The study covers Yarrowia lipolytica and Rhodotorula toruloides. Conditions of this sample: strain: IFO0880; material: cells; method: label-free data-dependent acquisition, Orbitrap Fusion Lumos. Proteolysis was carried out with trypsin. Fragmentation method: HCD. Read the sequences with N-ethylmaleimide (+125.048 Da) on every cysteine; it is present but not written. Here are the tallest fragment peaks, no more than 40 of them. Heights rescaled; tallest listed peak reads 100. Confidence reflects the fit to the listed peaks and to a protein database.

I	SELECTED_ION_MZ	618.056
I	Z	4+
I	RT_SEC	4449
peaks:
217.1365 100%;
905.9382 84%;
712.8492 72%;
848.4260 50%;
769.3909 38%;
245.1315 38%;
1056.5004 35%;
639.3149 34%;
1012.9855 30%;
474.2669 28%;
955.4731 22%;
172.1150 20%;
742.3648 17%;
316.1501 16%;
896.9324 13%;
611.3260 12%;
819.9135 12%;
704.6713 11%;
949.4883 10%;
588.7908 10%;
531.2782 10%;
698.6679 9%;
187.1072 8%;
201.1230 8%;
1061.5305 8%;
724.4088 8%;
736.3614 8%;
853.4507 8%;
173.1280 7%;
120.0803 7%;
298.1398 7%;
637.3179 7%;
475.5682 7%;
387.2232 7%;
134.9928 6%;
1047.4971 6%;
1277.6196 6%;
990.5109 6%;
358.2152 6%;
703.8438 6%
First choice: MILSDVDGTLFTDAHELHPTTR
Estimated probability: 0.99
Mods: none; Chemical formula: C107H169N29O36S; Calculated monoisotopic mass: 2468.2006 Da; Bond coverage: 17 of 21; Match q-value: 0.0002; Stretches of unproven order: M1-I2, P19-R22
Assigned peaks:
mz,ion
120.0803,immonium F
173.1280,internal LS-CO
201.1230,internal LS
217.1365,a2
245.1315,b2
298.1398,internal LSD-H2O
316.1501,internal LSD
358.2152,b3
474.2669,y4
475.5682,y12³⁺
531.2782,y9²⁺
588.7908,y10²⁺
611.3260,y5
637.3179,y17³⁺
639.3149,y11²⁺
703.8438,y12-H2O²⁺
704.6713,y19³⁺
712.8492,y12²⁺
724.4088,y6
742.3648,y20³⁺
769.3909,y13²⁺
819.9135,y14²⁺
848.4260,y15²⁺
853.4507,y7
896.9324,y16-H2O²⁺
905.9382,y16²⁺
955.4731,y17²⁺
990.5109,y8
1012.9855,y18²⁺
1047.4971,y19-H2O²⁺
1056.5004,y19²⁺
1277.6196,y11